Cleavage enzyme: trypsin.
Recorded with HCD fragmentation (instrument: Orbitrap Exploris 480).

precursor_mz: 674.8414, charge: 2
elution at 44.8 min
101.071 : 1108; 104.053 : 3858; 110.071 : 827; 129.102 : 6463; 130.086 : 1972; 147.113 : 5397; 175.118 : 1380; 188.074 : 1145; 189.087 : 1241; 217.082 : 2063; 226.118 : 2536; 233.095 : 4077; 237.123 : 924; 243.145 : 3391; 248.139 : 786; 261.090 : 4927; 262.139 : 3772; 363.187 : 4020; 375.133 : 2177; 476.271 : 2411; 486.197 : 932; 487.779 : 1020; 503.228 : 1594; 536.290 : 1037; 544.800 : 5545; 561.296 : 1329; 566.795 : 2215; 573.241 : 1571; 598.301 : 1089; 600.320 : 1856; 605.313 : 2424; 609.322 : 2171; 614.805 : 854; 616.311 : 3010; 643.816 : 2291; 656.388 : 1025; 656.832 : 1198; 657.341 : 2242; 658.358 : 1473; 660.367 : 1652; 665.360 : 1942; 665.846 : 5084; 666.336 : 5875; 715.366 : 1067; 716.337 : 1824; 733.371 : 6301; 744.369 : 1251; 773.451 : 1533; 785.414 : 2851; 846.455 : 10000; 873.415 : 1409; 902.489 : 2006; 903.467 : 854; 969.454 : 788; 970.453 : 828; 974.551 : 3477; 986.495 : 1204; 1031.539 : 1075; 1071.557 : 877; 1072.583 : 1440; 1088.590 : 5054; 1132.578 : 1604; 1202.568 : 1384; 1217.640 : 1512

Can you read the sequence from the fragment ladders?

The 2+ precursor ion, m/z 674.8414, has neutral mass 1347.668 Da.

y series, read from the C-terminus, starting from water plus a proton (19.018):
y1 147.113: +128.095 = K
y2 262.139: +115.026 = D
y3 363.187: +101.048 = T
y4 476.271: +113.084 = L/I
y5 605.313: +129.042 = E
y6 733.371: +128.058 = Q
y7 846.455: +113.084 = L/I
y8 974.551: +128.096 = K
y9 1088.590: +114.039 = N
y10 1217.640: +129.050 = E
From the last y ion to the intact peptide (MH+): 131.04 = M

The b ladder begins at 1.007 (a proton) and is read from the N-terminus:
b2 261.090: +260.083 = tentatively E + M, order unknown
b3 375.133: +114.043 = N
b4 503.228: +128.095 = K
b5 616.311: +113.083 = L/I
b6 744.369: +128.058 = Q
b7 873.415: +129.046 = E
b8 986.495: +113.080 = L/I
b10 1202.568: +216.073 = tentatively D + T, or E + S, order unknown
From the final b ion to the whole peptide (MH+ minus water): 128.10 = K

The matching peptide is MENKIQELTDK; 1347.670 Da is its calculated mass. The steps do not tell L from I, so the letters chosen there are not shown by the ladders.

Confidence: very high, 99%
Peak annotations: y1 147.11, y2 262.14, y3 363.19, y4 476.27, y5 605.31, y6 733.37, y7 846.46, y8 974.55, y8^2 487.78, y9 1088.59, y9^2 544.80, y10 1217.64, y10^2 609.32, b2 261.09, b3 375.13, b4 503.23, b5 616.31, b6 744.37, b7 873.42, b8 986.50, b10 1202.57, y1-H2O 129.10, y1-NH3 130.09, y6-H2O 715.37, y9-NH3 1071.56, y9-NH3^2 536.29, y10-H2O^2 600.32, b4-NH3 486.20, b5-H2O 598.30, a2 233.10, internal TD-CO 189.09, internal TD 217.08, internal NK 243.15, immonium Q 101.07, immonium M 104.05